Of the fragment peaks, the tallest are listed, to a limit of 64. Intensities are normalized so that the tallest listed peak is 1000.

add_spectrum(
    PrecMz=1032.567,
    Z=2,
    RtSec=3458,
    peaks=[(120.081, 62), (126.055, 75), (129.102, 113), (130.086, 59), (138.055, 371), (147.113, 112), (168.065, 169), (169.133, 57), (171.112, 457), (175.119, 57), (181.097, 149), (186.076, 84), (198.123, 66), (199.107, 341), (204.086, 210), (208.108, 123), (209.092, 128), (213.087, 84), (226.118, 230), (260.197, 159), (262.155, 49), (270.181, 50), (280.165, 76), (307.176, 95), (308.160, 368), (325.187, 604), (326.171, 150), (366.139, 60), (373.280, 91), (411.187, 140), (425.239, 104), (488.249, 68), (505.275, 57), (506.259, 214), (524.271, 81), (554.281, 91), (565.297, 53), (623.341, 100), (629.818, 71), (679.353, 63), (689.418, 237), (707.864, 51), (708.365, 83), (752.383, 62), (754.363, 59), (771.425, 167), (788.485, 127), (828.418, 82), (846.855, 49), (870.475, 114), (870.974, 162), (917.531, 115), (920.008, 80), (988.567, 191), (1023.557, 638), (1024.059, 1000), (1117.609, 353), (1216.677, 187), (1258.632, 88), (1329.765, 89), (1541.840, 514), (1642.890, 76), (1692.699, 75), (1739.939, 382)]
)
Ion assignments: 129.102 -> y1-H2O | 130.086 -> y1-NH3 | 147.113 -> y1 | 171.112 -> internal PT-CO | 181.097 -> internal PT-H2O | 198.123 -> a2 | 199.107 -> internal PT | 208.108 -> b2-H2O | 209.092 -> b2-NH3 | 213.087 -> internal PD | 226.118 -> b2 | 260.197 -> y2 | 307.176 -> b3-H2O | 308.160 -> b3-NH3 | 325.187 -> b3 | 326.171 -> internal PDL | 373.280 -> y3 | 411.187 -> internal PTPD | 425.239 -> internal PDLV | 505.275 -> b5-H2O | 506.259 -> b5-NH3 | 524.271 -> internal PTPDL | 554.281 -> internal PDLVE | 623.341 -> internal PTPDLV | 689.418 -> y7 | 771.425 -> y15++ | 788.485 -> y8 | 870.475 -> y17++ | 870.974 -> y17++ 13C | 917.531 -> y9 | 920.008 -> y18++ | 988.567 -> y10 | 1023.557 -> parent-H2O++ | 1024.059 -> parent-NH3++ | 1117.609 -> y11 | 1216.677 -> y12 | 1258.632 -> b12-H2O | 1329.765 -> y13 | 1541.840 -> y15 | 1642.890 -> y16 | 1739.939 -> y17
Call: QPVPTPDLVEAEVGSTALLK, 99%
Molecular formula: C92H154N22O31
Theoretical neutral mass: 2063.1150 Da
Matched intensity: 81%
Protein match: Cell surface glycoprotein MUC18 (Mcam, Q8R2Y2)
Residues the ladder does not order: Q1-P2, P6-D7, G14-A17

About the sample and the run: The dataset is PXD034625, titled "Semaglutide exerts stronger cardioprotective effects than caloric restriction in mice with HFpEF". The sample under study is from Mus musculus. The sample: material: blood plasma. Enzyme used for proteolysis: trypsin. Fragmentation mode: HCD.